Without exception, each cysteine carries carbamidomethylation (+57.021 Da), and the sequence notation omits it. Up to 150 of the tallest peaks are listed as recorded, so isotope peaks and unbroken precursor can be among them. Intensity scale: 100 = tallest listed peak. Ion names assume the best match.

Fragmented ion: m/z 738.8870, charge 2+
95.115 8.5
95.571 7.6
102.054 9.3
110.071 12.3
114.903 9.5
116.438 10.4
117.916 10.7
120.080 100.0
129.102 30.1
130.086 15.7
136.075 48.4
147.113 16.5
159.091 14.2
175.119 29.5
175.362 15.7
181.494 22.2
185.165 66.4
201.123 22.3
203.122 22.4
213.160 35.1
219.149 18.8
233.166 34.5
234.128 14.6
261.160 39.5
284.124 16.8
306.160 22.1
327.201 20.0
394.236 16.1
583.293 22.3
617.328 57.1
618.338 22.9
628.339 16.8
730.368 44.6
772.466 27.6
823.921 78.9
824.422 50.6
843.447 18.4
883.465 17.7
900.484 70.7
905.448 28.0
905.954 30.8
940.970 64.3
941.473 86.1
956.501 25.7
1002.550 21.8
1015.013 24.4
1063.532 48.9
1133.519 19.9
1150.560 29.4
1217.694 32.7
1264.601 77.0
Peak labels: 147.113 is y1 +K, 583.293 is y5, 730.368 is y6 +F, 843.447 is y7 +L, 1063.532 is y9 +YG, 1150.560 is y10 +S, 1264.601 is y11 +N, 213.160 is b2 +LV, 327.201 is b3 +N, 129.102 is y1-H2O, 130.086 is y1-NH3, 1133.519 is y10-NH3, 185.165 is a2, 120.080 is imm F, 136.075 is imm Y
Possible peptides:
1. LVNSYGLFGFMTK	probable
Formula: C70H105N15O18S | Calculated mass: 1475.7483 Da | Precursor error: +7.6 ppm | Bond coverage: 7 of 12 | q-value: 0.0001 | Species: Toxoplasma gondii

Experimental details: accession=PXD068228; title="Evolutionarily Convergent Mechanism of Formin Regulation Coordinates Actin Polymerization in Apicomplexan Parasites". Sample organism: Toxoplasma gondii ME49. Bead-bound proteins boiled in reducing buffer, partly separated on 12% Bis-Tris gel, Coomassie-stained, excised, reduced, alkylated, trypsin-digested in gel; 2 h C18 nanoLC on Orbitrap Eclipse, data-dependent HCD MS2. Sample conditions: strain: ME49; extract: in-gel tryptic digest. Digestion: trypsin. The peptides were measured on Orbitrap Eclipse.